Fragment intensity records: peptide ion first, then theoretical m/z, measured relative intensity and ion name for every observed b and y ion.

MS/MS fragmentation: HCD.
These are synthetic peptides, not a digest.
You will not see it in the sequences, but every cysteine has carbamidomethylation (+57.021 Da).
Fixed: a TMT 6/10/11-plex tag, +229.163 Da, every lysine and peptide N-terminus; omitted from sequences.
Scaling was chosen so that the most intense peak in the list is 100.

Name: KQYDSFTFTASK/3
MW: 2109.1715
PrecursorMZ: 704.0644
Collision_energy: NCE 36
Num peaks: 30
294.22 3 b1++
358.25 8 b2++
376.28 21 y1+
439.78 7 b3++
463.31 44 y2+
497.29 100 b4++
534.34 49 y3+
540.81 40 b5++
587.43 9 b1+
614.34 34 b6++
635.39 59 y4+
664.87 41 b7++
715.49 3 b2+
738.40 14 b8++
782.46 36 y5+
788.92 8 b9++
824.44 3 b10++
867.96 1 b11++
878.55 2 b3+
883.51 22 y6+
993.58 14 b4+
1030.58 6 y7+
1080.61 5 b5+
1117.61 14 y8+
1227.68 5 b6+
1232.64 4 y9+
1328.73 4 b7+
1395.70 2 y10+
1475.79 1 b8+
1523.76 1 y11+

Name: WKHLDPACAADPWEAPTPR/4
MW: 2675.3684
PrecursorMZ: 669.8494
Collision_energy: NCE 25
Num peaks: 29
175.12 5 y1+
235.64 3 y4++
272.17 2 y2+
428.72 2 y7++
436.26 5 b7+++
470.27 22 y4+
477.25 43 y8++
489.60 9 b8+++
512.33 2 b4++
513.28 14 b9+++
534.76 5 y9++
536.96 7 b10+++
541.31 23 y5+
569.84 18 b5++
575.30 54 b11+++
607.66 10 b12+++
653.89 17 b7++
712.70 7 b14+++
733.90 9 b8++
736.38 3 b15+++
769.42 14 b9++
804.94 18 b10++
856.43 12 y7+
862.45 100 b11++
910.98 5 b12++
953.48 28 y8+
1004.02 5 b13++
1068.51 10 y9+
1138.68 5 b5+

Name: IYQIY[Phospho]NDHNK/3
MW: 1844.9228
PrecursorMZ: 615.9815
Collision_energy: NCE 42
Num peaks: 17
314.19 26 y3++
343.25 56 b1+
371.71 4 y4++
376.28 62 y1+
428.73 2 y5++
490.32 100 y2+
506.32 55 b2+
550.24 6 y6++
627.38 23 y3+
634.38 89 b3+
742.40 7 y4+
747.46 29 b4+
856.45 7 y5+
990.49 3 b5+
1099.48 2 y6+
1104.53 3 b6+
1219.56 9 b7+

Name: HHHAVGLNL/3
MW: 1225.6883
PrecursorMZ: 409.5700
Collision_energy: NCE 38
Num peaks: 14
132.10 15 y1+
246.14 1 y2+
252.65 2 b2++
321.18 100 b3++
356.70 87 b4++
367.23 23 b1+
406.23 15 b5++
434.74 39 b6++
491.28 1 b7++
504.29 67 b2+
548.30 2 b8++
641.35 7 b3+
712.38 3 b4+
868.47 1 b6+

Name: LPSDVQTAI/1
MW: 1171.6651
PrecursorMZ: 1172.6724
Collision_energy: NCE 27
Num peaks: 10
343.25 77 b1+
432.25 4 y4+
440.31 4 b2+
527.34 10 b3+
642.37 100 b4+
741.43 52 b5+
830.43 83 y8+
869.49 53 b6+
970.54 45 b7+
1041.58 56 b8+

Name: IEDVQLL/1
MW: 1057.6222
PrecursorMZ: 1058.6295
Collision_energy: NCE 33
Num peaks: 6
343.25 18 b1+
472.30 19 b2+
587.32 100 b3+
686.39 39 b4+
814.45 65 b5+
927.53 26 b6+

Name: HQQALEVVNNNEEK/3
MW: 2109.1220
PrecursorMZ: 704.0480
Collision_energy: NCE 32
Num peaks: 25
312.18 18 b3++
347.70 55 b4++
367.23 5 b1+
376.28 19 y1+
404.24 25 b5++
468.76 100 b6++
495.29 8 b2+
505.32 23 y2+
518.29 24 b7++
567.83 2 b8++
623.35 7 b3+
624.85 2 b9++
634.36 15 y3+
681.87 3 b10++
694.38 13 b4+
748.40 12 y4+
807.47 9 b5+
862.45 10 y5+
936.51 21 b6+
976.49 17 y6+
1035.58 12 b7+
1075.56 6 y7+
1134.65 6 b8+
1174.63 1 y8+
1248.69 2 b9+

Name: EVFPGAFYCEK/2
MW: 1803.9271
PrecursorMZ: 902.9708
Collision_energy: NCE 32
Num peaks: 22
359.21 50 b1+
376.28 24 y1+
458.28 71 b2+
505.32 11 y2+
600.80 15 y8++
605.35 87 b3+
665.35 20 y3+
674.33 8 y9++
702.40 3 b4+
759.42 6 b5+
828.41 19 y4+
830.46 12 b6+
975.48 15 y5+
977.53 10 b7+
1046.52 8 y6+
1103.54 12 y7+
1140.59 7 b8+
1200.59 100 y8+
1300.62 2 b9+
1347.66 29 y9+
1429.67 5 b10+
1446.73 14 y10+

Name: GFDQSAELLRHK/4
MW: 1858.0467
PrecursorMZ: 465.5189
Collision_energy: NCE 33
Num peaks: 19
257.17 3 y2++
287.19 12 b1+
299.21 2 y5+++
335.22 4 y3++
365.90 3 y7+++
376.28 12 y1+
391.76 21 y4++
394.91 2 y8+++
434.26 36 b2+
448.31 51 y5++
512.83 100 y6++
513.33 61 y2+
548.35 86 y7++
549.29 59 b3+
591.86 77 y8++
655.89 2 y9++
677.35 17 b4+
764.38 4 b5+
835.41 1 b6+

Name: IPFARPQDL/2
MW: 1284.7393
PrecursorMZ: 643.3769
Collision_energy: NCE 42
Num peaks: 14
132.10 4 y1+
247.13 3 y2+
343.25 100 b1+
375.19 3 y3+
407.76 9 b5++
440.31 5 b2+
472.25 40 y8++
520.32 2 b7++
577.83 7 b8++
628.34 3 y5+
658.41 10 b4+
699.38 7 y6+
846.45 8 y7+
943.50 81 y8+

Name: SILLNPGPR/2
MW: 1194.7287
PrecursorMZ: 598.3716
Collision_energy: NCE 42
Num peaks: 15
175.12 25 y1+
272.17 18 y2+
317.20 88 b1+
329.19 5 y3+
426.25 69 y4+
430.29 82 b2+
440.27 1 y8++
540.29 13 y5+
543.37 100 b3+
653.37 12 y6+
656.45 51 b4+
766.46 16 y7+
770.50 45 b5+
879.54 12 y8+
924.57 5 b7+

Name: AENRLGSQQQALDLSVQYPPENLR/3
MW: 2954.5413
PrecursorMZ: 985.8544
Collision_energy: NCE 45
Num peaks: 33
175.12 72 y1+
288.20 18 y2+
301.21 26 b1+
350.70 6 b4++
363.20 5 y6++
402.25 38 y3+
430.25 26 b2+
435.75 6 b6++
479.27 5 b7++
531.29 12 y4+
543.30 18 b8++
544.29 13 b3+
607.33 37 b9++
628.34 47 y5+
671.36 57 b10++
700.39 8 b4+
706.88 32 b11++
725.39 93 y6+
763.42 19 b12++
820.93 100 b13++
877.47 13 b14++
888.46 29 y7+
920.99 9 b15++
957.53 9 b7+
1016.52 10 y8+
1085.59 15 b8+
1115.58 13 y9+
1202.62 13 y10+
1213.65 11 b9+
1315.70 18 y11+
1341.71 7 b10+
1412.74 9 b11+
1640.86 6 b13+

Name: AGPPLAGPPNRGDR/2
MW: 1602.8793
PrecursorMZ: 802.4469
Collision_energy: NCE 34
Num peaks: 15
175.12 38 y1+
301.21 9 b1+
347.17 3 y3+
358.23 10 b2+
455.28 2 b3+
623.84 7 y12++
629.37 2 b11++
652.35 6 y13++
665.42 4 b5+
715.39 100 b13++
736.46 6 b6+
868.44 2 y8+
939.48 1 y9+
1303.69 1 y13+
1429.77 11 b13+

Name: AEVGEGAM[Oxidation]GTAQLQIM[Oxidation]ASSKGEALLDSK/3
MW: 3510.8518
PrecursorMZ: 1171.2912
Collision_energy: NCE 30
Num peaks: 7
430.25 40 b2+
463.31 100 y2+
529.32 20 b3+
715.38 20 b5+
843.44 20 b7+
1061.60 20 y8+
1525.28 20 b26++